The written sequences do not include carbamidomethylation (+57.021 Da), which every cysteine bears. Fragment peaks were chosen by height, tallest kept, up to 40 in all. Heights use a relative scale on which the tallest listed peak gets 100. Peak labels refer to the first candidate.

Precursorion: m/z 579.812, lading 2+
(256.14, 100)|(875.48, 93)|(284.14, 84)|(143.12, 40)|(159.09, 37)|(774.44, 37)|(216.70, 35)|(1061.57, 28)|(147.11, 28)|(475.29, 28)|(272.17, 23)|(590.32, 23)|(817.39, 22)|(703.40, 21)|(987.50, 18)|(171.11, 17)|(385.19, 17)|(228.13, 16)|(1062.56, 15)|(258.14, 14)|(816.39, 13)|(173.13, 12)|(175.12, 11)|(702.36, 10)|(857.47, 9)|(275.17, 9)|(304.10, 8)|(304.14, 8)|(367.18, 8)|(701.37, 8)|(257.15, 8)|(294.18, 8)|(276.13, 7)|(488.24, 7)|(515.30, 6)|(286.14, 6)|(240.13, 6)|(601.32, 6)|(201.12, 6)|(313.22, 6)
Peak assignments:
y1 147.11
immonium W 159.09
int. SL-CO 173.13
int. SL 201.12
a2 256.14
y2-NH3 258.14
y2 275.17
b2 284.14
b3-H2O 367.18
b3 385.19
y4 475.29
y5 590.32
y6 703.40
y7 774.44
y8-H2O 857.47
y8 875.48
y9 1061.57
Shortlist:
1. PWTALDSLQK: 99%
Mods: none
Calculated mass: 1157.6081 Da
Share of listed intensity explained: 65%
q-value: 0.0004
Protein: Dynein light intermediate chain (DYNC1LI1, A0AAA9T781)
Order taken from the database: S7-L8

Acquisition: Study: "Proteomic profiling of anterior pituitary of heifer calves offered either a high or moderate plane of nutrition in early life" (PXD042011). This one is from Bos taurus. Proteins were proteolysed with trypsin. Run on Q Exactive HF, fragmented with HCD.